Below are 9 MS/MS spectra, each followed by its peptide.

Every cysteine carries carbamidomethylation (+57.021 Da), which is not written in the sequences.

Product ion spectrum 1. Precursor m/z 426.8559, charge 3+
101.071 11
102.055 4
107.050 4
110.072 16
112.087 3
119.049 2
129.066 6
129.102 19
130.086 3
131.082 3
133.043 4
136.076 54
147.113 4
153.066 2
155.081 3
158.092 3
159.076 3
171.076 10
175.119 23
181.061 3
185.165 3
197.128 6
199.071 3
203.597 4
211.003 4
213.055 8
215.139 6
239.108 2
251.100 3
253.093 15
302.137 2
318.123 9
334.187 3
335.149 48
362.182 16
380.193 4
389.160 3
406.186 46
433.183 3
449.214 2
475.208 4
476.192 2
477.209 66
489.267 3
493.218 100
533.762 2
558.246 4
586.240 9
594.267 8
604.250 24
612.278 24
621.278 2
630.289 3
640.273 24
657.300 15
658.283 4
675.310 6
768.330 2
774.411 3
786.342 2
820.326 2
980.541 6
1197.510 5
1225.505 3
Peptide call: EIHDYQSACR (0.99)
Error: -0.0 ppm | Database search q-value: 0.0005 | Measured neutral mass: 1277.546 Da
What each peak is:
- imm(Q), 101.071
- a1+, 102.055
- imm(H), 110.072
- imm(R-NH3), 112.087
- internal SA-CO, 131.082
- imm(C(cam)), 133.043
- imm(Y), 136.076
- y1-NH3+, 158.092
- internal SA, 159.076
- y1+, 175.119
- y3++, 203.597
- a2+, 215.139
- b4-H2O++, 239.108
- internal HD, 253.093
- y5-H2O++, 302.137
- y2-NH3+, 318.123
- y2+, 335.149
- b3-H2O+, 362.182
- b3+, 380.193
- y3-NH3+, 389.160
- y3+, 406.186
- y4-H2O+, 475.208
- y4-NH3+, 476.192
- b4-H2O+, 477.209
- y4+, 493.218
- y5-NH3+, 604.250
- y5+, 621.278
- a5+, 630.289
- b5-H2O+, 640.273
- b5+, 658.283
- b6-H2O+, 768.330
- b6+, 786.342

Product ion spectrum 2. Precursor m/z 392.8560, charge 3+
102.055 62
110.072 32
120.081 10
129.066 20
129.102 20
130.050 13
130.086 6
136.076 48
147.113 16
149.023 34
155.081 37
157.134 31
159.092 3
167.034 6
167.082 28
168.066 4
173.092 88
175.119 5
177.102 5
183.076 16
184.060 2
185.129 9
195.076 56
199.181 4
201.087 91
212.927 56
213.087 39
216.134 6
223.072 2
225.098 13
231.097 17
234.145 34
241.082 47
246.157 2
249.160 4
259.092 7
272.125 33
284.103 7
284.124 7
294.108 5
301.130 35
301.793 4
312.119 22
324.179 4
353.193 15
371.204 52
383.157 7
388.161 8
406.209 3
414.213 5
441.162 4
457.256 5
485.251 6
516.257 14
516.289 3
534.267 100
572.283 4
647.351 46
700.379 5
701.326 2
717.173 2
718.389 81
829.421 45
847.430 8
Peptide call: EEAEALYHSK (0.99)
Error: +0.3 ppm | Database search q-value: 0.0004 | Measured neutral mass: 1175.546 Da
What each peak is:
- a1+, 102.055
- imm(H), 110.072
- y1-H2O+, 129.102
- y1-NH3+, 130.086
- imm(Y), 136.076
- y1+, 147.113
- internal AL-CO, 157.134
- internal EA-CO, 173.092
- y3-H2O++, 177.102
- internal EA-H2O, 183.076
- internal AL, 185.129
- internal EA, 201.087
- y2-H2O+, 216.134
- internal HS, 225.098
- a2+, 231.097
- y2+, 234.145
- b2-H2O+, 241.082
- b2+, 259.092
- internal AEA, 272.125
- internal YH, 301.130
- b3-H2O+, 312.119
- y5++, 324.179
- y3-H2O+, 353.193
- y3+, 371.204
- internal YHS, 388.161
- internal LYH, 414.213
- b4-H2O+, 441.162
- internal ALYH, 485.251
- y4-H2O+, 516.257
- y4+, 534.267
- y5+, 647.351
- y6-H2O+, 700.379
- y6+, 718.389
- y7-H2O+, 829.421
- y7+, 847.430

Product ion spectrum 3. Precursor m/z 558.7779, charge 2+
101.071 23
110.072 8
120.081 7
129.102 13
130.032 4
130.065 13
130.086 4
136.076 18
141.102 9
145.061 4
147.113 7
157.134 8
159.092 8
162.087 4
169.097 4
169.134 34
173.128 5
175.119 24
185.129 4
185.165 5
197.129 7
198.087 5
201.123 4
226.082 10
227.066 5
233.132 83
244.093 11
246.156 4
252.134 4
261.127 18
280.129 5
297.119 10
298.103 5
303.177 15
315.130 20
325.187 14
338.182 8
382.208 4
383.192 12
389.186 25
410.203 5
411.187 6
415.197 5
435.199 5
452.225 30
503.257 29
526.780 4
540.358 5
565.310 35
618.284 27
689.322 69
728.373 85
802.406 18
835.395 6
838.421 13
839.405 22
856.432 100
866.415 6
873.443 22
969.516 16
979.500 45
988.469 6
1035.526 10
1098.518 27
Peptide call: M[Oxidation]LQYINYR (0.99)
Error: -1.9 ppm | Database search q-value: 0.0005 | Measured neutral mass: 1115.541 Da
What each peak is:
- imm(Q), 101.071
- imm(Y), 136.076
- y1+, 175.119
- b2-CH4SO+, 197.129
- a2+, 233.132
- b2+, 261.127
- b3-CH4SO+, 325.187
- y2+, 338.182
- b3+, 389.186
- y3-NH3+, 435.199
- y3+, 452.225
- prec-CH4SO++, 526.780
- y4+, 565.310
- y5+, 728.373
- y6-NH3+, 839.405
- y6+, 856.432
- y7+, 969.516

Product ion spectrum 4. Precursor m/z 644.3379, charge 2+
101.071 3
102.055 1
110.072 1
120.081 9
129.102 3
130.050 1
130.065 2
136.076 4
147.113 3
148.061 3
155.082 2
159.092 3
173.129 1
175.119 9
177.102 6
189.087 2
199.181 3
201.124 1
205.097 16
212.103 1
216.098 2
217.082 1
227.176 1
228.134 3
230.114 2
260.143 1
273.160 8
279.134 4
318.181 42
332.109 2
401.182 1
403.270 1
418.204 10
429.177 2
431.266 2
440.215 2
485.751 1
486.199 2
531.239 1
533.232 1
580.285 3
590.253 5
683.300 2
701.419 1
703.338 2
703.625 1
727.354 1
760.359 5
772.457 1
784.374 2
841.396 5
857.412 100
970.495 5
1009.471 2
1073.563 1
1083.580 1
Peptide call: GFIIPGLGDAGDR (0.99)
Error: -0.5 ppm | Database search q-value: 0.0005 | Measured neutral mass: 1286.661 Da
What each peak is:
- imm(F), 120.081
- internal PG, 155.082
- y1+, 175.119
- a2+, 177.102
- internal II-CO, 199.181
- b2+, 205.097
- internal II, 227.176
- internal GLG, 228.134
- b3+, 318.181
- y4-NH3+, 401.182
- a4+, 403.270
- y4+, 418.204
- b4+, 431.266
- internal PGLGD, 440.215
- y10++, 485.751
- y5+, 533.232
- y6+, 590.253
- y7+, 703.338
- y8+, 760.359
- y9+, 857.412
- y10+, 970.495
- y11+, 1083.580

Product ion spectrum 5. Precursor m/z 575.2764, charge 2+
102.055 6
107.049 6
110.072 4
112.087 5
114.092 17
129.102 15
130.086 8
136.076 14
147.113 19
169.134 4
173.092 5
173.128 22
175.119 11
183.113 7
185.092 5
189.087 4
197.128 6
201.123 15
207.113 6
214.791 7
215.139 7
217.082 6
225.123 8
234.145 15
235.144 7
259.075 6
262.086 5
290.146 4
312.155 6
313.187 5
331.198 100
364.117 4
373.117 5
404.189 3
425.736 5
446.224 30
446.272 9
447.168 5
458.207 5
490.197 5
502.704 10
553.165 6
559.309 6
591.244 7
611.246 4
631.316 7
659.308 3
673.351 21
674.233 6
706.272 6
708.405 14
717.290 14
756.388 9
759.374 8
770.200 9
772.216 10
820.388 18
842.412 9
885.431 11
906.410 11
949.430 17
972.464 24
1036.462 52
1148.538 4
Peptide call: ISEM[Oxidation]NIDPSK (0.99)
Error: -0.1 ppm | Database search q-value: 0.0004 | Measured neutral mass: 1148.538 Da
What each peak is:
- imm(E), 102.055
- y1-H2O+, 129.102
- y1-NH3+, 130.086
- y1+, 147.113
- a2+, 173.128
- b2-H2O+, 183.113
- internal PS, 185.092
- internal SE-CO, 189.087
- b2+, 201.123
- internal SE, 217.082
- y2+, 234.145
- internal M[Oxidation]N, 262.086
- b3-H2O+, 312.155
- y3-H2O+, 313.187
- y3+, 331.198
- internal SEM[Oxidation], 364.117
- y4+, 446.224
- internal M[Oxidation]NID, 490.197
- y5+, 559.309
- b5+, 591.244
- y6+, 673.351
- y7-CH4SO+, 756.388
- y7+, 820.388
- y8-CH4SO+, 885.431
- y8+, 949.430
- y9-CH4SO+, 972.464
- y9+, 1036.462

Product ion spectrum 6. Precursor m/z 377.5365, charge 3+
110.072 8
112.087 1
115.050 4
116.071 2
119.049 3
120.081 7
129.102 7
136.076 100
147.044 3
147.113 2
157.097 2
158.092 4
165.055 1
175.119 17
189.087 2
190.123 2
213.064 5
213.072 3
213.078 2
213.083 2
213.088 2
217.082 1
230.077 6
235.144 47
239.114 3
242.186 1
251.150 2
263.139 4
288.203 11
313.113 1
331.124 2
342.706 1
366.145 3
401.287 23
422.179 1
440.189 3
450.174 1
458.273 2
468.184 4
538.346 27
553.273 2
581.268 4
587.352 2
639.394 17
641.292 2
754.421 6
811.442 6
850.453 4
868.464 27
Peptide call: YVGGDTHLIR (0.99)
Error: -0.3 ppm | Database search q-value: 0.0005 | Measured neutral mass: 1129.588 Da
What each peak is:
- imm(H), 110.072
- imm(R-NH3), 112.087
- internal GG, 115.050
- internal VG-CO, 129.102
- imm(Y), 136.076
- internal VG, 157.097
- y1-NH3+, 158.092
- y1+, 175.119
- internal DT-CO, 189.087
- internal DT, 217.082
- internal GGD, 230.077
- a2+, 235.144
- internal TH, 239.114
- internal HL, 251.150
- b2+, 263.139
- y2+, 288.203
- internal GGDT, 331.124
- y3+, 401.287
- y4+, 538.346
- y5+, 639.394
- y6+, 754.421
- y7+, 811.442
- y8-H2O+, 850.453
- y8+, 868.464

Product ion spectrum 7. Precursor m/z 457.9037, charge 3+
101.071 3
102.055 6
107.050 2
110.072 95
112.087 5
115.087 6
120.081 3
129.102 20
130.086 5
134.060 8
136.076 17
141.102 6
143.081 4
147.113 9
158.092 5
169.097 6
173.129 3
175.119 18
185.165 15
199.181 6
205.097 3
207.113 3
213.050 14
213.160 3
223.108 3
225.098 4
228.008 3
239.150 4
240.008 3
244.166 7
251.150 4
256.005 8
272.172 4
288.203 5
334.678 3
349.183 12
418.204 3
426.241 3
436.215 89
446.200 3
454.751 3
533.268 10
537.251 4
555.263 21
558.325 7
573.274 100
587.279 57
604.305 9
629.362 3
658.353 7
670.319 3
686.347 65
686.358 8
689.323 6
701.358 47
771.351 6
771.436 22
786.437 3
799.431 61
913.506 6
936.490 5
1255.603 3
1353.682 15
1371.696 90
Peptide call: VRSDEVLHSSSR (0.99)
Error: -0.7 ppm | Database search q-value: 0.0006 | Measured neutral mass: 1370.689 Da
What each peak is:
- imm(E), 102.055
- imm(H), 110.072
- imm(R-NH3), 112.087
- b2-NH3++, 120.081
- y1-NH3+, 158.092
- y1+, 175.119
- internal VL-CO, 185.165
- internal VL, 213.160
- internal HS, 225.098
- b2-NH3+, 239.150
- internal LH, 251.150
- y3+, 349.183
- y4-H2O+, 418.204
- y4+, 436.215
- y5-H2O+, 555.263
- y5+, 573.274
- b5+, 587.279
- a6+, 658.353
- b6+, 686.347
- y6+, 686.358
- a7+, 771.436
- b7+, 799.431
- b8+, 936.490
- y11-NH3+, 1255.603
- prec+, 1371.696

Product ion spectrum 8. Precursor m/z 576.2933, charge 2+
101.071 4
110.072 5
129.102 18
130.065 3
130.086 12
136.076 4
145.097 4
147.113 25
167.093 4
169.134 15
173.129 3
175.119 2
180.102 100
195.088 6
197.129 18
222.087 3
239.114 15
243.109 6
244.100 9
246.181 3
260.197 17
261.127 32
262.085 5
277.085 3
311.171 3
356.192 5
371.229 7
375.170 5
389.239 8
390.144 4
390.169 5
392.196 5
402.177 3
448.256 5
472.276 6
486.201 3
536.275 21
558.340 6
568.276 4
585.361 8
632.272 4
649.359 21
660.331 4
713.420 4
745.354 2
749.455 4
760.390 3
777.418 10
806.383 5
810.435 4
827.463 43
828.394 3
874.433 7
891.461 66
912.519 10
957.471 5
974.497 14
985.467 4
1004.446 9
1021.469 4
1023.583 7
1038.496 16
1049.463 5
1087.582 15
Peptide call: LM[Oxidation]NQIM[Oxidation]ELK (0.99)
Error: -0.5 ppm | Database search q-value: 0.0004 | Measured neutral mass: 1150.572 Da
What each peak is:
- imm(Q), 101.071
- y1-H2O+, 129.102
- y1-NH3+, 130.086
- y1+, 147.113
- b2-CH4SO+, 197.129
- y2+, 260.197
- b2+, 261.127
- b3-CH4SO+, 311.171
- internal NQI, 356.192
- y3-H2O+, 371.229
- b3+, 375.170
- y3+, 389.239
- internal M[Oxidation]NQ, 390.144
- internal IM[Oxidation]E, 390.169
- y4-CH4SO+, 472.276
- b4-NH3+, 486.201
- y4+, 536.275
- y5-CH4SO+, 585.361
- y5+, 649.359
- y6-CH4SO+, 713.420
- y6-NH3+, 760.390
- y6+, 777.418
- y7-CH4SO+, 827.463
- b7-CH4SO+, 828.394
- y7-NH3+, 874.433
- y7+, 891.461
- y8-CH4SO+, 974.497
- y8-NH3+, 1021.469
- y8+, 1038.496

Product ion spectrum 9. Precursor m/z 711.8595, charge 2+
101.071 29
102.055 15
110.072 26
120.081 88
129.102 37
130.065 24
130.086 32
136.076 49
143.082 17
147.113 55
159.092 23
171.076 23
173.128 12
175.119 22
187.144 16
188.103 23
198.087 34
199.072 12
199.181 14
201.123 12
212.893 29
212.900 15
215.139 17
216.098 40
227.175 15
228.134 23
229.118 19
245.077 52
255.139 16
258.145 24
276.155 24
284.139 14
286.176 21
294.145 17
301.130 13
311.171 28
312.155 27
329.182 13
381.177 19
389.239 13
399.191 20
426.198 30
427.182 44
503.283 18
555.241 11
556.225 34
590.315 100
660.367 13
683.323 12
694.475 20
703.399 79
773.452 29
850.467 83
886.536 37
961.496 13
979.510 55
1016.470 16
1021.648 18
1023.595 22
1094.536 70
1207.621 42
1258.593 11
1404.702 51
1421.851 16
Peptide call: QSLDEFLSNLEK (0.99)
Error: +0.4 ppm | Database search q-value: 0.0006 | Measured neutral mass: 1421.704 Da
What each peak is:
- a1+, 101.071
- imm(E), 102.055
- imm(F), 120.081
- y1-H2O+, 129.102
- y1-NH3+, 130.086
- y1+, 147.113
- internal SL-CO, 173.128
- a2+, 188.103
- b2-H2O+, 198.087
- b2-NH3+, 199.072
- internal SL, 201.123
- b2+, 216.098
- internal NL, 228.134
- internal LD, 229.118
- internal DE, 245.077
- y2-H2O+, 258.145
- y2+, 276.155
- b3-H2O+, 311.171
- b3-NH3+, 312.155
- b3+, 329.182
- y3+, 389.239
- b4-H2O+, 426.198
- b4-NH3+, 427.182
- y4+, 503.283
- b5-H2O+, 555.241
- b5-NH3+, 556.225
- y5+, 590.315
- y6+, 703.399
- y7+, 850.467
- y8-H2O+, 961.496
- y8+, 979.510
- b9-H2O+, 1016.470
- y9+, 1094.536
- y10+, 1207.621
- b11-H2O+, 1258.593

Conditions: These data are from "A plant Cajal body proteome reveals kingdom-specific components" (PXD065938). The sample originates from Nicotiana benthamiana. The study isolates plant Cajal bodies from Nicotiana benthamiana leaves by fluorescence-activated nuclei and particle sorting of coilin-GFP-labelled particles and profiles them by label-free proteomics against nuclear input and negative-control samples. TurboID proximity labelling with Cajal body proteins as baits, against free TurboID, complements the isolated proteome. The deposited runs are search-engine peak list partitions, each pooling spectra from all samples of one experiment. The digestion used trypsin. Fragments with a clear isotope pattern were recalculated as singly charged ions.